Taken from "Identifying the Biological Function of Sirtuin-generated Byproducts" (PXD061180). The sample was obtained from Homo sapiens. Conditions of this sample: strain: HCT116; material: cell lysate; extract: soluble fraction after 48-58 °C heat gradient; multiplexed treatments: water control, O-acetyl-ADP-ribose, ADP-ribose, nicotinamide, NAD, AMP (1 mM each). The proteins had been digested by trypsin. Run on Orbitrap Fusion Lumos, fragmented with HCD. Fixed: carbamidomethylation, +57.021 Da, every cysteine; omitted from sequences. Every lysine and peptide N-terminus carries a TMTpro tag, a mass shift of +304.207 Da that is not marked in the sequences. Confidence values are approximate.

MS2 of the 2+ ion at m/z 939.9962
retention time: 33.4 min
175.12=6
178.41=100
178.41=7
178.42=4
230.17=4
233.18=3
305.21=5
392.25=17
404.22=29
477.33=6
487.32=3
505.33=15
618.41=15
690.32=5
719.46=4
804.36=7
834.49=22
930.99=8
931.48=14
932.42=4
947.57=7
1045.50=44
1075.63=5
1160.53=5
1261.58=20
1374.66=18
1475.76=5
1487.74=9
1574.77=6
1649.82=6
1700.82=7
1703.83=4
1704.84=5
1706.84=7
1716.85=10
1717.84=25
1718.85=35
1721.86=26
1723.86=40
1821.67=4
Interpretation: SIITDLQNGNDQTR
Posterior probability: 0.99
Matched intensity: 48%
Neutral mass: 1877.978 Da
Order not shown by the fragments: G9-D11, Q12-T13
Fragment annotation:
ion	m/z
y1	175.12
whole tag	305.21
b1	392.25
y3	404.22
a2	477.33
b2-18	487.32
b2	505.33
b3	618.41
y6	690.32
b4	719.46
y7	804.36
b5	834.49
prec-18(2+)	930.99
prec-17(2+)	931.48
y8	932.42
b6	947.57
y9	1045.50
b7	1075.63
y10	1160.53
y11	1261.58
y12	1374.66
b11	1475.76
y13	1487.74